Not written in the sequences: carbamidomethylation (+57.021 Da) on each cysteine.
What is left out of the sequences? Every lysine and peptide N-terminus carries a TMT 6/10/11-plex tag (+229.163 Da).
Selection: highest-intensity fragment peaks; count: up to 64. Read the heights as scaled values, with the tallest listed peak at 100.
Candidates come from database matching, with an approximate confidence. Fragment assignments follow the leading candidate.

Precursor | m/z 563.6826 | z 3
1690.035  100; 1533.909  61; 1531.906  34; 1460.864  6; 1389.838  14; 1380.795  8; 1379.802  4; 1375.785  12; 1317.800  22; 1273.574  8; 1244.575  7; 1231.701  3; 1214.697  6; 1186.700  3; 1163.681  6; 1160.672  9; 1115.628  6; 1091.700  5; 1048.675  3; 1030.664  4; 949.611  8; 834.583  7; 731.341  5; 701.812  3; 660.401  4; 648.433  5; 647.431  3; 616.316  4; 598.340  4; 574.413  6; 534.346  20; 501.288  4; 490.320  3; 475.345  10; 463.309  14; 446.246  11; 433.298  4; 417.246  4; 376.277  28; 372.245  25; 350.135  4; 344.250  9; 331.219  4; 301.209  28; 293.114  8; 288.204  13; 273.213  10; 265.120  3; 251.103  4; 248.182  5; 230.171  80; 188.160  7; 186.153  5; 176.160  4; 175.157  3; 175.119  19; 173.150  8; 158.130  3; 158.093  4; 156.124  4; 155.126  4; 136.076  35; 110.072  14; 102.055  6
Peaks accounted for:
- y1+ +K, 376.277
- y2+ +V, 475.345
- y3+ +V, 574.413
- y5+ +CK, 1091.700
- y7+ +PE, 1317.800
- b1+ +A, 301.209
- b2+ +A, 372.245
- b4+ +PE, 598.340
- b6+ +CK, 1115.628
- b7+ +V, 1214.697
- a1+, 273.213
- a2+, 344.250
- a7+, 1186.700
- immonium E, 102.055
- cleaved tag, 230.171
Peptide candidates:
#1 AAPECKVVK: 0.99
Modified residues: only the fixed ones; Elemental formula: C67[13C]12H136N15[15N]3O19S; Calculated monoisotopic mass: 1688.0263 Da; Precursor error: -0.2 ppm; Matched intensity: 32%; Bond coverage: 6 of 8; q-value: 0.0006; Organism: Homo sapiens; Residues whose order the peaks leave open: P3-E4, C5-K6

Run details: The sample was obtained from Homo sapiens. Sample details: strain: iPSC line with NKX2-1 GFP and SFTPC tdTomato reporters; material: iPSC-derived alveolar epithelial type 2 cells; genotype: doxycycline-inducible KRAS G12D in AAVS1; extract: whole proteome; tmt mix: doxycycline vs vehicle. Peptides were generated by digestion with trypsin. The instrument was Q Exactive HF-X. The software merged each recognised isotope cluster into one peak at charge 1.